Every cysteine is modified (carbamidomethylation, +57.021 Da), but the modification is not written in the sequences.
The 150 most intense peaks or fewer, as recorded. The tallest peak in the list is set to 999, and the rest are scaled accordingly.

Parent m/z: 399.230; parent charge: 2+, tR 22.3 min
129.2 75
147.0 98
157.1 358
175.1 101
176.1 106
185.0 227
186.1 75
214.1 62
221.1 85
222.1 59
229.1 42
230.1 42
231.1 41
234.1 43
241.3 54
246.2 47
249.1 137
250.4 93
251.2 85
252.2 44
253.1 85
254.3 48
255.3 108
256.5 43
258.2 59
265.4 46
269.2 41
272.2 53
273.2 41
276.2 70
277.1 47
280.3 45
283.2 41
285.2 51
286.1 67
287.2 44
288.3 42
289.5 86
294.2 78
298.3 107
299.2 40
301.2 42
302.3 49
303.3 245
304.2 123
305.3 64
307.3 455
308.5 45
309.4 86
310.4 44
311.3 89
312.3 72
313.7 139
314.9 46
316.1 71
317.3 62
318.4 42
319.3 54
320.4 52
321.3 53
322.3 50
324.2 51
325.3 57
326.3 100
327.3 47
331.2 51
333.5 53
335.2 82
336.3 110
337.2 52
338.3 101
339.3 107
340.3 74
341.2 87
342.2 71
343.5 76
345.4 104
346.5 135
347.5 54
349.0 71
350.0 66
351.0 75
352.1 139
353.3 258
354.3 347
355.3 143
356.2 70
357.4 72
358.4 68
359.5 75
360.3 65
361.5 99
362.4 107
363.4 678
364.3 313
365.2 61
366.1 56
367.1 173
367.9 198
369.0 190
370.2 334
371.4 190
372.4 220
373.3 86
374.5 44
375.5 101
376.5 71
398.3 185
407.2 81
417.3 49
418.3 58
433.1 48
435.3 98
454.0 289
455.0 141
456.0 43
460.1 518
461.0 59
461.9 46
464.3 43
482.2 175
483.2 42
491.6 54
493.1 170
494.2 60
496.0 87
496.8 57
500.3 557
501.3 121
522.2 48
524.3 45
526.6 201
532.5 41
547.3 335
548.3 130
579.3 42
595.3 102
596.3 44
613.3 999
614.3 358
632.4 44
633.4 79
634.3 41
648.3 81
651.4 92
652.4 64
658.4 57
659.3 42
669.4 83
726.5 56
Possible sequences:
* ALLHSEK: confident, 99%
Elemental formula: C35H60N10O11
Matched intensity: 25%
Bonds covered: 5 of 6
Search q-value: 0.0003
Stretches of unproven order: A1-L2
Interpreted peaks: 147.0 (y1), 157.1 (a2), 185.0 (b2), 276.2 (y2), 298.3 (b3), 307.3 (y5 2+), 363.4 (y3), 417.3 (b4-H2O), 435.3 (b4), 500.3 (y4), 501.3 (y4 13C), 613.3 (y5), 614.3 (y5 13C), 651.4 (b6)

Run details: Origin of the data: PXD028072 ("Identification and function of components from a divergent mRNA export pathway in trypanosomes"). Sample origin: Trypanosoma cruzi Dm28c. Protease: trypsin. The instrument used was LTQ Orbitrap XL ETD. Low-resolution MS/MS; allow 0.5 m/z on fragment masses.